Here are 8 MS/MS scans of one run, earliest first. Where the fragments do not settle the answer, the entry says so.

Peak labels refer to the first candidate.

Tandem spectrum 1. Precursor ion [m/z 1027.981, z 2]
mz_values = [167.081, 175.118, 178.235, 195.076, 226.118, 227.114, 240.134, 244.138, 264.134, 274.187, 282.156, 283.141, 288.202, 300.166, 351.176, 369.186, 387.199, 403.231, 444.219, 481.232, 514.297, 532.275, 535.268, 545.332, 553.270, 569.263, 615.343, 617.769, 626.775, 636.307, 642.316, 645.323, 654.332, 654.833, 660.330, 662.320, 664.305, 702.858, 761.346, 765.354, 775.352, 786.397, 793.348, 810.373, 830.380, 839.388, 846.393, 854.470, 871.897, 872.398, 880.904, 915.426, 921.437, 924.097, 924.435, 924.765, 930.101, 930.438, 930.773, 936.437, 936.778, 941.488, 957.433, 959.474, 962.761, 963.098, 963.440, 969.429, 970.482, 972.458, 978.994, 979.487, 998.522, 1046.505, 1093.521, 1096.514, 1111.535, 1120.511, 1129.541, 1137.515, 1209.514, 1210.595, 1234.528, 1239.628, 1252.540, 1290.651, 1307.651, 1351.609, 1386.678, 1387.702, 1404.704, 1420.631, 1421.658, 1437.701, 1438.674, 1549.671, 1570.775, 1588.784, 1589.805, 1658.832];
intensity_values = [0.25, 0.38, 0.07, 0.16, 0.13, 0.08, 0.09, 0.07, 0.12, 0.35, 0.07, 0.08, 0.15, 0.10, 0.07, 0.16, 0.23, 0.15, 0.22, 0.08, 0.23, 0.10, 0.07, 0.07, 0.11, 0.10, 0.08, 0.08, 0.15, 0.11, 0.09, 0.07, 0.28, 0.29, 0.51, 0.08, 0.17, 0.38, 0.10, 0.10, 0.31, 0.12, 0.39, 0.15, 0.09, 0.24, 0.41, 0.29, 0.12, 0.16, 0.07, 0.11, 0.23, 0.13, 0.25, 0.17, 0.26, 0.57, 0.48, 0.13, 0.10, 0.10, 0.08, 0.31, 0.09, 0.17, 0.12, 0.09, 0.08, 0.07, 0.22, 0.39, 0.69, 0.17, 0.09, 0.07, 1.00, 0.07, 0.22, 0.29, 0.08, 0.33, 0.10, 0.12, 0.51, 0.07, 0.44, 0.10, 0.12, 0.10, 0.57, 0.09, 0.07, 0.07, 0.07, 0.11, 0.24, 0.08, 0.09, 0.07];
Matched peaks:
y1 +R: 175.118
y2 +I: 288.202
y4 +PE: 514.297
y5 +T: 615.343
y8 +PAA: 854.470
y10 +GS: 998.522
y12 +PD: 1210.595
y13 +P: 1307.651
y13++: 654.332
y14 +P: 1404.704
y14++: 702.858
b3 +GNK: 300.166
b4 +S: 387.199
y11-NH3: 1096.514
y13-H2O++: 645.323
y16-H3PO4: 1570.775
b3-H2O: 282.156
b3-NH3: 283.141
b4-H2O: 369.186
b6-H3PO4: 553.270
b14-H3PO4++: 636.307
p-H3PO4++: 978.994
PAA internal: 240.134
y13++ 13C: 654.833
p-H3PO4++ 13C: 979.487
Top candidate: GNKSPS[Phospho]PPPDGSPAATPEIR [75%]; GNKS[Phospho]PSPPPDGSPAATPEIR [20%]
The site of the modification is ambiguous.

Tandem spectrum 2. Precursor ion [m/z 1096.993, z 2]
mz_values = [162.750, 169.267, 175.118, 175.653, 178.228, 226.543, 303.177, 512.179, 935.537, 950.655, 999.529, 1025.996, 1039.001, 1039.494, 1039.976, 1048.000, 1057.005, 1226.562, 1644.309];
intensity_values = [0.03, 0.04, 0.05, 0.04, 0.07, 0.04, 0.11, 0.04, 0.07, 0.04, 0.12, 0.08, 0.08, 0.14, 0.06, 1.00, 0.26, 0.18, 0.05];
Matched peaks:
y1 +R: 175.118
y2 +Q: 303.177
y10: 1226.562
b4: 512.179
p-H3PO4++: 1048.000
Top candidate: S[Phospho]TRSVENLPEC[Carbamidomethyl]GITHEQR [25%]; STRS[Phospho]VENLPEC[Carbamidomethyl]GITHEQR [20%]; ST[Phospho]RSVENLPEC[Carbamidomethyl]GITHEQR [10%]; anything else [45%]
The site of the modification is ambiguous.

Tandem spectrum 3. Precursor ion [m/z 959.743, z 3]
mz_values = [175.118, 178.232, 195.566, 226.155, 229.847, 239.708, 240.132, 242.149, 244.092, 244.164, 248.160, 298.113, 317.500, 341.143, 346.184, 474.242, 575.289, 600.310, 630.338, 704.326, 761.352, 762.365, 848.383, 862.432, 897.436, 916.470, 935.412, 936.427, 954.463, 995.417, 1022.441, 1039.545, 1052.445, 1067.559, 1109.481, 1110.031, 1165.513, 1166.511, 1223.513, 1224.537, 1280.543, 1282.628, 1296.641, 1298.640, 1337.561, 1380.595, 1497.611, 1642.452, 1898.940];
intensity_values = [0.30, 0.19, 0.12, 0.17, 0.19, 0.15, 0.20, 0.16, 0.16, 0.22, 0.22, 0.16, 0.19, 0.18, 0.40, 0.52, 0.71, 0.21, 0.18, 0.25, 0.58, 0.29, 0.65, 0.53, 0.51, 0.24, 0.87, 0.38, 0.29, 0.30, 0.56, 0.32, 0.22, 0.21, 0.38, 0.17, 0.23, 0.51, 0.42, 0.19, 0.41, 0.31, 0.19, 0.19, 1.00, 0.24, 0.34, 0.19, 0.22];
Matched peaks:
y1 +R: 175.118
y4 +GGG: 346.184
y6 +GA: 474.242
y7 +T: 575.289
y8 +E: 704.326
y9 +G: 761.352
y10 +S: 848.383
y11 +S: 935.412
y12 +S: 1022.441
y13 +S: 1109.481
y14 +G: 1166.511
y15 +G: 1223.513
y16 +G: 1280.543
y17 +G: 1337.561
y18 +C[Carbamidomethyl]: 1497.611
b2 +LQ: 242.149
b5 +DSR: 600.310
b8 +S[Phospho]LD: 995.417
b9 +G: 1052.445
b10 +L: 1165.513
b13 +SGA: 1380.595
b8-H3PO4: 897.436
b9-H3PO4: 954.463
b10-H3PO4: 1067.559
b13-H3PO4: 1282.628
QD internal: 244.092
Top candidate: LQDSRS[Phospho]LDGLSGAC[Carbamidomethyl]GGGGSSSSGETGAGGGR [75%]; LQDS[Phospho]RSLDGLSGAC[Carbamidomethyl]GGGGSSSSGETGAGGGR [20%]
The site of the modification is ambiguous.

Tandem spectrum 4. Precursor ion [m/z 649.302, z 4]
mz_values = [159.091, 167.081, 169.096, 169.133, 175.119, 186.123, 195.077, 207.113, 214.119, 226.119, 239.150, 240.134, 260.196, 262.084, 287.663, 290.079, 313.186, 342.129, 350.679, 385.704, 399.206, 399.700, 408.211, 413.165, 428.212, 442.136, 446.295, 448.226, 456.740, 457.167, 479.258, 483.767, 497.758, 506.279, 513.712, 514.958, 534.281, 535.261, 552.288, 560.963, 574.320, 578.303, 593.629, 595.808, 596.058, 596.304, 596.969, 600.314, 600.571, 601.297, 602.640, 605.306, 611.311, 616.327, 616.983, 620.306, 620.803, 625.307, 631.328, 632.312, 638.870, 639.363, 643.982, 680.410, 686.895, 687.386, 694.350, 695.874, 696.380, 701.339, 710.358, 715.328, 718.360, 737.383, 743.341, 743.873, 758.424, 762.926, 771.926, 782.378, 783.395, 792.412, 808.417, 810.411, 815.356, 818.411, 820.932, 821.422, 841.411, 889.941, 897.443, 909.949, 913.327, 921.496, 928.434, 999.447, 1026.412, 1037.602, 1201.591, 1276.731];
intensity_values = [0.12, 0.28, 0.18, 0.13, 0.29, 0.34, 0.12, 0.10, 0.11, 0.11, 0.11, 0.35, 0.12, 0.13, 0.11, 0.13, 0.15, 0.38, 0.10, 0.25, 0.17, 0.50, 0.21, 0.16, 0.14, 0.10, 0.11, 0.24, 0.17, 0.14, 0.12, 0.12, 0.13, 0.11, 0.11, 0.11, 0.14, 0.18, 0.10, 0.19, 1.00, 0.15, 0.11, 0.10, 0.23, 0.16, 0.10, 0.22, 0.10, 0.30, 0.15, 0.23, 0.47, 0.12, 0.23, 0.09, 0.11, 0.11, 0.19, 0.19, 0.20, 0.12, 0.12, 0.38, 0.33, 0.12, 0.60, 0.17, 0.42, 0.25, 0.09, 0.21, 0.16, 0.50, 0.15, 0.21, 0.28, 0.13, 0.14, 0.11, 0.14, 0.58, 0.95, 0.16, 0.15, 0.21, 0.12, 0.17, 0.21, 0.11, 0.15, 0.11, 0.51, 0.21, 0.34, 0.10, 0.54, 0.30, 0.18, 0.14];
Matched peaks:
y2 +LK: 260.196
y4 +SV: 446.295
y6 +PH: 680.410
y13++: 743.341
y15++ +PV: 841.411
y16++ +P: 889.941
y16+++: 593.629
b5: 552.288
y11-H3PO4: 1201.591
y11-H3PO4++: 601.297
y13-H3PO4++: 694.350
y14-H3PO4++: 743.873
y15-H3PO4++: 792.412
b2-H2O: 239.150
b2-NH3: 240.134
b5-H2O: 534.281
b5-NH3: 535.261
b6-H2O: 631.328
b6-NH3: 632.312
b7-H3PO4: 718.360
b8-H3PO4++: 408.211
b9-H3PO4++: 456.740
b10-H3PO4++: 506.279
Top candidate: QKHSAPS[Phospho]PPVSVGS[Phospho]EEHPHSVLK [85%]; QKHSAPS[Phospho]PPVS[Phospho]VGSEEHPHSVLK [5%]
The site of the modification is ambiguous.

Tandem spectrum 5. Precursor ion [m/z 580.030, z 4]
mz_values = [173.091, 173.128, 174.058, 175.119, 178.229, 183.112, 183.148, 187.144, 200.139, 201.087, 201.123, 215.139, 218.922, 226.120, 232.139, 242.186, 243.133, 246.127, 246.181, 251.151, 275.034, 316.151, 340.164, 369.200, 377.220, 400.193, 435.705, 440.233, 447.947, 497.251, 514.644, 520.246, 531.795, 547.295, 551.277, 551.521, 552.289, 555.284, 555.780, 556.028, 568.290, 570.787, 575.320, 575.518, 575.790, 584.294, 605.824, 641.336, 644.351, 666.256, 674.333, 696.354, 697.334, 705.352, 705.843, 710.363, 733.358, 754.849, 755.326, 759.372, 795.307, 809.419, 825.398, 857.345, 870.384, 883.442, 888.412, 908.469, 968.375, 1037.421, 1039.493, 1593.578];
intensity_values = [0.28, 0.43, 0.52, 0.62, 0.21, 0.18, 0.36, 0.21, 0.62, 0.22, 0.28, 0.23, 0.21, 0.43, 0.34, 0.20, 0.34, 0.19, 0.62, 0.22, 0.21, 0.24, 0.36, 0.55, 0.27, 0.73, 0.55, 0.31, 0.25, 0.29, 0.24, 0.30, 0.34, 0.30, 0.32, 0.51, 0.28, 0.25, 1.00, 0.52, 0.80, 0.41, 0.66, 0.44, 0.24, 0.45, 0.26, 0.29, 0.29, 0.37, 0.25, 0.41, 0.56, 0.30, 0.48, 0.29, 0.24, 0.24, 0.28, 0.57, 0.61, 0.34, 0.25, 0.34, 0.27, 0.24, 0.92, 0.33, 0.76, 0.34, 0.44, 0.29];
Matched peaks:
y1 +R: 175.119
y2 +G: 232.139
y3 +H: 369.200
y4 +A: 440.233
y5 +Q: 568.290
y6 +Q: 696.354
y9 +DDL: 1039.493
y9++: 520.246
y10++ +K: 584.294
y12++ +EL: 705.352
y14+++ +EL: 551.277
b6: 666.256
b7 +E: 795.307
b9 +LE: 1037.421
b12++ +LKD: 697.334
b13++ +D: 754.849
y6-NH3++: 340.164
y10-NH3++: 575.790
b4-H3PO4: 400.193
b5-H3PO4: 497.251
b13-H3PO4++: 705.843
p-H2O++++: 575.518
Top candidate: RSSS[Phospho]PAELELKDDLQQAHGR [60%]; RSS[Phospho]SPAELELKDDLQQAHGR [20%]; RS[Phospho]SSPAELELKDDLQQAHGR [15%]
The site of the modification is ambiguous.

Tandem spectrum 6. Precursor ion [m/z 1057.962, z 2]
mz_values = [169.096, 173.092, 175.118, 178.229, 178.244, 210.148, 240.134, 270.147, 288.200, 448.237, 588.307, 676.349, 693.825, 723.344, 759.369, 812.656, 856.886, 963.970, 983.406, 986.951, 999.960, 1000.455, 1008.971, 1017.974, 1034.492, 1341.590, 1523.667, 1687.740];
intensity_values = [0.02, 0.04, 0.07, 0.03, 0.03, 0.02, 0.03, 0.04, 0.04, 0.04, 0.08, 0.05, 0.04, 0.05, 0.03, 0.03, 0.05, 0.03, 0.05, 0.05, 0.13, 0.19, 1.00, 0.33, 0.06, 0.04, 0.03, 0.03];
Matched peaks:
y1 +R: 175.118
y2 +L: 288.200
y3 +C[Carbamidomethyl]: 448.237
y5 +VE: 676.349
y8 +QET: 1034.492
y6-H2O: 759.369
b3-H3PO4: 270.147
b12-H3PO4: 1341.590
p-H3PO4++: 1008.971
Top candidate: S[Phospho]TVASMMHRQETVEC[Carbamidomethyl]LR [40%]; STVAS[Phospho]MMHRQETVEC[Carbamidomethyl]LR [25%]; ST[Phospho]VASMMHRQETVEC[Carbamidomethyl]LR [15%]; STVASMMHRQET[Phospho]VEC[Carbamidomethyl]LR [5%]
The site of the modification is ambiguous.

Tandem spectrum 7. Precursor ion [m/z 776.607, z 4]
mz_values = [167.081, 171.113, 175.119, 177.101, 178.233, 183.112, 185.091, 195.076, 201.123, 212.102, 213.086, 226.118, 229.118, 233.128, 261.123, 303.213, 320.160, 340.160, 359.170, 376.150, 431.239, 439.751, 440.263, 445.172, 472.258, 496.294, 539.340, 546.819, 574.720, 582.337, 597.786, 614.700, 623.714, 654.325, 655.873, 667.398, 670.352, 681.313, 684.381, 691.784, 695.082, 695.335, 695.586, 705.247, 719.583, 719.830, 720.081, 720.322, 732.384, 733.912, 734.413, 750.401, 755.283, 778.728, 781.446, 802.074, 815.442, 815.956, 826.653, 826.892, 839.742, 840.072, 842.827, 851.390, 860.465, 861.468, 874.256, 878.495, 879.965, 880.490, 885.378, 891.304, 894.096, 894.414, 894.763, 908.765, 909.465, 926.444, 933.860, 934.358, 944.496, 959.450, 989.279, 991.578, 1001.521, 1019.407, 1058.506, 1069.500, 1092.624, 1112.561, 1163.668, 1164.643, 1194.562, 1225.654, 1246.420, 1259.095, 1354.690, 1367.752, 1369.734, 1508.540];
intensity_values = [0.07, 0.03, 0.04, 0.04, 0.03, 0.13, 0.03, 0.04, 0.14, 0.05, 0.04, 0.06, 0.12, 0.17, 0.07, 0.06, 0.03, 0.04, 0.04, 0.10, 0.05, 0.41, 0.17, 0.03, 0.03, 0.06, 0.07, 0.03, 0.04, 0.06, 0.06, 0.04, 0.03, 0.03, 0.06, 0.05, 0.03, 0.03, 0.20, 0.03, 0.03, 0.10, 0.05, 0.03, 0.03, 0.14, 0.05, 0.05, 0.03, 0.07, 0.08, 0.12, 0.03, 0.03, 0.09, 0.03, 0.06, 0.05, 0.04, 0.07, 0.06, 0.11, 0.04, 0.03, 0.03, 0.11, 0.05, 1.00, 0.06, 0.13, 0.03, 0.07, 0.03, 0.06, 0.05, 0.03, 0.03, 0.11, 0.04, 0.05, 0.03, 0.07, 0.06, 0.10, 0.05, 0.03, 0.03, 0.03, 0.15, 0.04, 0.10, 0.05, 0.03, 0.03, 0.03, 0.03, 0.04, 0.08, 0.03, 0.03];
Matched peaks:
y2 +RK: 303.213
y4 +VH: 539.340
y5 +Q: 667.398
y6 +N: 781.446
y7 +P: 878.495
y7++: 439.751
y8 +L: 991.578
y8++: 496.294
y9 +T: 1092.624
y9++: 546.819
y10 +A: 1163.668
y10++: 582.337
y11++ +F: 655.873
y12 +G: 1367.752
y12++: 684.381
y13++ +V: 733.912
y14++ +Y: 815.442
y15++ +E: 879.965
y17++ +DK: 1001.521
y24++++: 719.583
b2 +LD: 229.118
y7-NH3: 861.468
y7-NH3++: 431.239
y22-H3PO4++: 1259.095
a2: 201.123
DP-CO internal: 185.091
PN internal: 212.102
DP internal: 213.086
PY-CO internal: 233.128
PY internal: 261.123
YVG internal: 320.160
PNQ internal: 340.160
DPY internal: 376.150
PNQVHR internal: 732.384
y13++ 13C: 734.413
Top candidate: LDPYDS[Phospho]SEDDKEYVGFATLPNQVHRK [45%]; LDPYDSS[Phospho]EDDKEYVGFATLPNQVHRK [40%]; LDPY[Phospho]DSSEDDKEYVGFATLPNQVHRK [15%]
The site of the modification is ambiguous.

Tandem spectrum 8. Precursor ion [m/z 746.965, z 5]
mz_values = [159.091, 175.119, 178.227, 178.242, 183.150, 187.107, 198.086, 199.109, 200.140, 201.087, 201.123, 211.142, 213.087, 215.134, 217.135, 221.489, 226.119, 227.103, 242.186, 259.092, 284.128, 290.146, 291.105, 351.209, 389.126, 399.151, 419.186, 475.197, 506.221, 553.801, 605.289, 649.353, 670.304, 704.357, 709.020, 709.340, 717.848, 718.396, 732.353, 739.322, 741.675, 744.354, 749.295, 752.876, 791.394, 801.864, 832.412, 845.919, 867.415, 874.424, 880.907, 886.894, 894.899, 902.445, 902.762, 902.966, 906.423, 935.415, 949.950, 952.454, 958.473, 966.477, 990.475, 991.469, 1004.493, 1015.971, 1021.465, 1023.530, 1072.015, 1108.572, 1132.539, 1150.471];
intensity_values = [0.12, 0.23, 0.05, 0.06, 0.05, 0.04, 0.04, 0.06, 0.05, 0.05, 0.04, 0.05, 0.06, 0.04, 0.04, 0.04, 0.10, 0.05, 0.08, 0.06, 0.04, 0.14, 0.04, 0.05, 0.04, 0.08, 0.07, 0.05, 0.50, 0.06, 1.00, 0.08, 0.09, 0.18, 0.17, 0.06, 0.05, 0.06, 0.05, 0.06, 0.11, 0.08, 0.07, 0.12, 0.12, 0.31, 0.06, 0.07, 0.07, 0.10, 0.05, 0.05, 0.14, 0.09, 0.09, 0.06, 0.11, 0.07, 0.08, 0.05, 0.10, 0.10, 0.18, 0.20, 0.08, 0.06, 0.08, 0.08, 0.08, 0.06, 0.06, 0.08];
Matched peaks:
y1 +R: 175.119
y2 +D: 290.146
y3 +E: 419.186
y4 +S: 506.221
y5 +V: 605.289
y6 +V: 704.357
y7 +S: 791.394
y8 +D: 906.423
b2 +KL: 242.186
b13++: 744.354
b14++ +D: 801.864
b15++ +W: 894.899
b18++ +LQL: 1072.015
b10-H3PO4++: 553.801
b14-H3PO4++: 752.876
b15-H3PO4++: 845.919
b16-H3PO4++: 902.445
b17-H3PO4++: 966.477
PL-CO internal: 183.150
SV internal: 187.107
LS internal: 201.123
PL internal: 211.142
PD internal: 213.087
PDAD internal: 399.151
imm(W): 159.091
Top candidate: KLSDHKLNST[Phospho]PDADWLQLKPLAGTDDSVVSEDR [45%]; KLS[Phospho]DHKLNSTPDADWLQLKPLAGTDDSVVSEDR [30%]; KLSDHKLNS[Phospho]TPDADWLQLKPLAGTDDSVVSEDR [20%]
The site of the modification is ambiguous.

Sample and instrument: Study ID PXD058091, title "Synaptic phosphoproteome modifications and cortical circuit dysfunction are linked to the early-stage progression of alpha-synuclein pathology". Organism: Mus musculus. Experimental condition: strain: C57; material: sensorimotor cortex homogenate; treatment: alpha-synuclein preformed fibrils; time: 3 months post-injection; extract: phosphopeptide enrichment (PolyMAC). The proteins had been digested by trypsin. The peptide ions were fragmented by HCD; the mass spectrometer was Orbitrap Fusion Lumos.